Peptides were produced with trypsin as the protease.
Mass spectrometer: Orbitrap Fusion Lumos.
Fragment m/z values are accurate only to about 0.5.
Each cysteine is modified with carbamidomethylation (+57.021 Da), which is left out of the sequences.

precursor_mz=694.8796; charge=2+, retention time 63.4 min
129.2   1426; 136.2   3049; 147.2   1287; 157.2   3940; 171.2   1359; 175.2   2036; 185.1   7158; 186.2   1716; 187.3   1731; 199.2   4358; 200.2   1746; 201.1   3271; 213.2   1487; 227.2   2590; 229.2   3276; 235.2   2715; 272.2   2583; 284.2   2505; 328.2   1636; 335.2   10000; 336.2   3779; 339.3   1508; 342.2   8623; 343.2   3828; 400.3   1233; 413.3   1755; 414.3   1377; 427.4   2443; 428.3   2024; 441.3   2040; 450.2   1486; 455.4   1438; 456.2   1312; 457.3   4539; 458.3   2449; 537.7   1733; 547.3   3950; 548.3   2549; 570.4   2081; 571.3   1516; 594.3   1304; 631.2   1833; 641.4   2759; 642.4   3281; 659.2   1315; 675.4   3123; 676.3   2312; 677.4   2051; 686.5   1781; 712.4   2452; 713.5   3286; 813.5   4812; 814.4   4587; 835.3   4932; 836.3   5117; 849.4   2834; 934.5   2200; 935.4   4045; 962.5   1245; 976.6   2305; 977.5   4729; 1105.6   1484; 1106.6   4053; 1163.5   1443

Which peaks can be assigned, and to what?
y1 at 175.2, y2 at 272.2, y3 at 400.3, y4 at 457.3, y5 at 570.4, y6 at 641.4, y7 at 712.4, y8 at 813.5, y9 at 976.6, y10 at 1105.6, b2 at 185.1, b3 at 284.2, b4 at 413.3, a2 at 157.2, b6-18 or y12(2+) at 659.2, imm. Y at 136.2

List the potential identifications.
ALVEYTAALGQPR (0.99)

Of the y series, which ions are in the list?
y1, y2, y3, y4, y5, y6, y7, y8, y9 and y10.

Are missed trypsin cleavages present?
Missed cleavages: none.

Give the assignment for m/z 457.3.
The signal at m/z 457.3 corresponds to y4, namely the last 4 residues (GQPR), charge 1+.

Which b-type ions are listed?
b2, b3 and b4.